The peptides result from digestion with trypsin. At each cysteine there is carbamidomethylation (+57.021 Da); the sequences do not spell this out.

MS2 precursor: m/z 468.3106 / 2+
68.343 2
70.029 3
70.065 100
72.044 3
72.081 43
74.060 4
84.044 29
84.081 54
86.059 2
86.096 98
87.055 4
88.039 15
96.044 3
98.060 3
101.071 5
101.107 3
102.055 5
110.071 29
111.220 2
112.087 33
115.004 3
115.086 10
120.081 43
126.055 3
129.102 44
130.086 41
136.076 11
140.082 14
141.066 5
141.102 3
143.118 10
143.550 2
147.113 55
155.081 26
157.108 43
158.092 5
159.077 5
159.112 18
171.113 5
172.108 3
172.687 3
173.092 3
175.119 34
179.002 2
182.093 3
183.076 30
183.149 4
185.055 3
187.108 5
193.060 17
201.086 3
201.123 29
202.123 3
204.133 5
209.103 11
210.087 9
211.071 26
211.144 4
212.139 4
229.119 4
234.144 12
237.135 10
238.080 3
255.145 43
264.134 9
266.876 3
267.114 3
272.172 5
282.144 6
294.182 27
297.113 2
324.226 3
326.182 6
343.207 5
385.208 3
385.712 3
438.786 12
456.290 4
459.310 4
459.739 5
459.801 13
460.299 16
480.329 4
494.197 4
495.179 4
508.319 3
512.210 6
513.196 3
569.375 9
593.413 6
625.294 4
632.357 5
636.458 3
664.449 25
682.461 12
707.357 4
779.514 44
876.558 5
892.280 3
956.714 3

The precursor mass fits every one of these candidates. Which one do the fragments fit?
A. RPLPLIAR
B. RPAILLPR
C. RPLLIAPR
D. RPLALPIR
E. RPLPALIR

C
The b and y ion matches total 4 for A, 5 for B, 10 for C, 4 for D and 4 for E.

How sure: 0.99
Assignments: 175.119 [y1], 272.172 [y2], 343.207 [y3], 456.290 [y4], 569.375 [y5], 682.461 [y6], 779.514 [y7], 480.329 [b4], 593.413 [b5], 664.449 [b6], 157.108 [y1-H2O], 158.092 [y1-NH3], 255.145 [y2-NH3], 326.182 [y3-NH3], 237.135 [b2-NH3], 636.458 [a6], 459.310 [p-H2O(2+)], 459.801 [p-NH3(2+)], 324.226 [int. PLL], 70.065 [P immonium], 86.096 [L/I immonium], 112.087 [R-NH3 immonium]